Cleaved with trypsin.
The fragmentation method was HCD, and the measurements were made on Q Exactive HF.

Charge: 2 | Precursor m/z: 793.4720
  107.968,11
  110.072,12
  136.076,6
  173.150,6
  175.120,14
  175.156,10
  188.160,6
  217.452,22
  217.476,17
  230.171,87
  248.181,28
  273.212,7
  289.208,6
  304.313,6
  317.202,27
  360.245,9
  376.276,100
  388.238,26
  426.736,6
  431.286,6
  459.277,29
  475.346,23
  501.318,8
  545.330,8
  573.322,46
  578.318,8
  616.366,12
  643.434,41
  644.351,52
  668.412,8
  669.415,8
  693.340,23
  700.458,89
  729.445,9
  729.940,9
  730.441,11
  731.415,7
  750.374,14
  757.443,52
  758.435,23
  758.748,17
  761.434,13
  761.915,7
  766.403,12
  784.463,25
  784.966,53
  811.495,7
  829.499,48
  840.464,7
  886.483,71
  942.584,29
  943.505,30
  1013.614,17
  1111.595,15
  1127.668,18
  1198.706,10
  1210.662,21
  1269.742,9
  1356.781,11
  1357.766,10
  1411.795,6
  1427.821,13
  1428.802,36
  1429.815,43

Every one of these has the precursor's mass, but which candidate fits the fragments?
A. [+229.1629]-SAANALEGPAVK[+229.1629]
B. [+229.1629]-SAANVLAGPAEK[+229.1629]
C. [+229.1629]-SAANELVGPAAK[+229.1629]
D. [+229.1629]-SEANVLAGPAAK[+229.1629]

Answer: A

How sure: 0.99
Matched peaks: 230.171 (intact tag), 289.208 (a1), 317.202 (b1), 360.245 (a2), 376.276 (y1), 388.238 (b2), 431.286 (a3), 459.277 (b3), 475.346 (y2), 573.322 (b4), 616.366 (a5), 643.434 (y4), 644.351 (b5), 700.458 (y5), 729.445 (a6), 757.443 (b6), 784.463 (p-H2O++), 784.966 (p-NH3++), 811.495 (y6-H2O), 829.499 (y6), 886.483 (b7), 942.584 (y7), 943.505 (b8), 1013.614 (y8), 1111.595 (b10), 1127.668 (y9), 1198.706 (y10), 1210.662 (b11), 1269.742 (y11)